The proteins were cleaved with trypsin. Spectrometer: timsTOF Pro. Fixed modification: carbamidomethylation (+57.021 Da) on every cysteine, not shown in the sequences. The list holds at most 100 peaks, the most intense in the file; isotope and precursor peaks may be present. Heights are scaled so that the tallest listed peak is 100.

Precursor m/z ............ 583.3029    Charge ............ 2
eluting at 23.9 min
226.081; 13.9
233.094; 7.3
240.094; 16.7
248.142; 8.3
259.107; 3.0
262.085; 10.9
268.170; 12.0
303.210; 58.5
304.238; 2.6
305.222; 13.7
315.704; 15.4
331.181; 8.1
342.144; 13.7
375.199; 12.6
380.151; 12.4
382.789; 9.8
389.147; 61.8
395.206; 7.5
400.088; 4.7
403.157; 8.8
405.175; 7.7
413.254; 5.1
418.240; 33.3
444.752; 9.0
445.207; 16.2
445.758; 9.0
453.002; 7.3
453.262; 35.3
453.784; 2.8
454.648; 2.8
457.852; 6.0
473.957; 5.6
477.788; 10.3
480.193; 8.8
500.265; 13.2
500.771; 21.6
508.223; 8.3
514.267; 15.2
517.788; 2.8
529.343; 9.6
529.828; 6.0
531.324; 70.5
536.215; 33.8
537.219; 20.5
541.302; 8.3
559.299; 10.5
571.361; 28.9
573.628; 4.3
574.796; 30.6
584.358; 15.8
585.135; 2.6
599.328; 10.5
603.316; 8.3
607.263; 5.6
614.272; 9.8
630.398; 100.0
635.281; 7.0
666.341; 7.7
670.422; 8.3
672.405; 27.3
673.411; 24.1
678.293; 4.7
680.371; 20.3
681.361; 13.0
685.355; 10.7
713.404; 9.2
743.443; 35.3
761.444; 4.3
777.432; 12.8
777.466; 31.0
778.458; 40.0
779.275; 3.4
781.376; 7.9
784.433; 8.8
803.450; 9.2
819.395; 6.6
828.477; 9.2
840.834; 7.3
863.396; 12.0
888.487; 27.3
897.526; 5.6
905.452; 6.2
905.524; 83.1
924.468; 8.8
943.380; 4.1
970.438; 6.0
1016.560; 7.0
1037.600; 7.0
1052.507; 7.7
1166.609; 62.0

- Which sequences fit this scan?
  MEQFVLDKR (high)

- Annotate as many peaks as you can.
  630.398 [y5]; 905.524 [y7]; 531.324 [y4]; 389.147 [b3]; 303.210 [y2]; 453.262 [y7++]; 536.215 [b4]; 418.240 [y3]; 777.466 [y6]; 574.796 [precursor-NH3++]; 888.487 [y7-NH3]; 537.219 [b4 13C]; 315.704 [y5++]; 375.199 [internal QFV]; 863.396 [b7]; 444.752 [y7-NH3++]; 508.223 [a4]; 405.175 [internal EQF]; 233.094 [a2]; 635.281 [b5]; 1016.560 [y8-H2O]; 517.788 [y8++]